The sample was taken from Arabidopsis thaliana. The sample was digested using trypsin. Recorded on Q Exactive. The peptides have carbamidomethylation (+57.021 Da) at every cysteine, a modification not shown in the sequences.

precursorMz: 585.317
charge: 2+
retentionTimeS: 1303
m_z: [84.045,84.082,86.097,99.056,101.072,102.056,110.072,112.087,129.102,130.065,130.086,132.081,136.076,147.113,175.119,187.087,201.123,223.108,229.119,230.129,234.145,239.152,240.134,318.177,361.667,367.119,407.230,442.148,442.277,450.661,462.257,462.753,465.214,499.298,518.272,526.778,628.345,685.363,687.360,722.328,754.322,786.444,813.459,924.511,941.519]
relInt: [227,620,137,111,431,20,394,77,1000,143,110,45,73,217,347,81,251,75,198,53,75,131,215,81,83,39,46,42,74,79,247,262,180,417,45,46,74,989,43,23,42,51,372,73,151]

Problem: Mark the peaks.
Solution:
685.363,y7
84.082,imm(K-NH3)
101.072,imm(Q)
499.298,y5
813.459,y8
175.119,y1
462.753,y9-NH3²⁺
201.123,a2
462.257,y9-H2O²⁺
84.045,imm(E-H2O)
229.119,b2
941.519,y9
86.097,imm(L/I)
112.087,imm(R-NH3)
628.345,y6
442.277,y4
526.778,y10-H2O²⁺
407.230,y8²⁺
102.056,imm(E)

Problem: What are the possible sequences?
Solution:
- VEQKGEGPGLR - 0.99

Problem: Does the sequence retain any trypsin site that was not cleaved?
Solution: Yes; the enzyme missed 1, after K4.

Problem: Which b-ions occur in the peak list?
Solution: b2.

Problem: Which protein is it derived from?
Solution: Thiohydroximate-O-sulfate sulfur/sulfate-lyase (nitrile-forming) NSP1 (NSP1, Q9SDM9), residues 156 to 166 (not unique: other genes encoding it, 3).